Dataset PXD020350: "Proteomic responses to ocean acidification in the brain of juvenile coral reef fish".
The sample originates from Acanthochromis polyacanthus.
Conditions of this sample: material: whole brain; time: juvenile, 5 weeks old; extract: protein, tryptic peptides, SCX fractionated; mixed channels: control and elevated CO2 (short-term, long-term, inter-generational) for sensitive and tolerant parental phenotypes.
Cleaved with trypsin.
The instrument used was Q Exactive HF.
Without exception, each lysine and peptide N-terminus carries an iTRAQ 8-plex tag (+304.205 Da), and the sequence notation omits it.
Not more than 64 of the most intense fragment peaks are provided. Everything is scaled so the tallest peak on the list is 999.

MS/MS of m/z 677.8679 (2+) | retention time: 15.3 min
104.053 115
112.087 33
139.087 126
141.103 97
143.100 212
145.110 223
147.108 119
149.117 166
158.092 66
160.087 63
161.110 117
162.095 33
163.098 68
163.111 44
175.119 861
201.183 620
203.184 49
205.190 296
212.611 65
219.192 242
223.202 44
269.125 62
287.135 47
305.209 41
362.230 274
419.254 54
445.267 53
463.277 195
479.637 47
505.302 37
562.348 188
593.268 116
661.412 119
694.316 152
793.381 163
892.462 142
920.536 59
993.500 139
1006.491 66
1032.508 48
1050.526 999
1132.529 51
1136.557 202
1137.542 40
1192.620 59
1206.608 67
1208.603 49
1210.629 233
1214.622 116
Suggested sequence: GTVVTGTMER
Certainty: very high
Calculated monoisotopic mass: 1353.7229 Da
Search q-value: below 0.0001
Protein match: Elongation factor Tu (A0A3Q1FWW2)
Protein positions: 267-276
Precursor neutral mass: 1353.721 Da
Order not shown by the fragments: G6-T7, M8-E9
Peak annotations:
ion	m/z
y1	175.119
b1	362.230
b2	463.277
b3	562.348
y7	793.381
y6	694.316
y8	892.462
y9	993.500
b4	661.412
y5	593.268
imm M	104.053
y1-17	158.092
b7	920.536
b2-18	445.267
y2-17	287.135
imm R-17	112.087